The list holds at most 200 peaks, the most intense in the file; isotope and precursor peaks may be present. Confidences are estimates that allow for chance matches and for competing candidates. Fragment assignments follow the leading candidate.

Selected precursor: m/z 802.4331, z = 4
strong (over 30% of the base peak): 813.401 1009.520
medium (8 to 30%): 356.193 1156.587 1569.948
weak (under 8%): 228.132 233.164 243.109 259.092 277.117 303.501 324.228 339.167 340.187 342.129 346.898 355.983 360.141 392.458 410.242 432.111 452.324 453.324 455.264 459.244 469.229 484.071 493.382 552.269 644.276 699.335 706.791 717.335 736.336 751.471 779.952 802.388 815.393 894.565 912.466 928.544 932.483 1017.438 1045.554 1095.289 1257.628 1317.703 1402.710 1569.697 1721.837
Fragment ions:
- 459.244: y3 +FHR
- 813.401: y6 +PQE
- 912.466: y7 +V
- 1009.520: y8 +P
- 1156.587: y9 +F
- 1257.628: y10 +T
- 228.132: b2 +IN
- 356.193: b3 +Q
- 455.264: b4 +V
- 339.167: b3-NH3
- 243.109: internal NQ
- 259.092: internal EE
- 277.117: internal FE
- 324.228: internal PLL
- 340.187: internal PIE
- 342.129: internal EET-H2O
- 360.141: internal EET
- 452.324: internal IKPL
- 469.229: internal PIEE
- 453.324: internal IKPL 13C
What it could be:
1. INQVFEEGIKPLLPIEETFPVPQEFHR (0.90)
Mods: none
Molecular formula: C150H228N36O42
Calculated mass: 3205.6812 Da
Explained intensity: 71%
Bond coverage: 9 of 26
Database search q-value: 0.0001
Organism: Schistosoma mansoni
Precursor neutral mass: 3205.703 Da
Order not fixed by the main ion series: I1-N2, F5-E17, P22-E24, F25-R27

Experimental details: Sample organism: Schistosoma mansoni. Experimental condition: material: esophageal fragment; time: adult, 45 days after mouse infection. Protease for the digest: trypsin.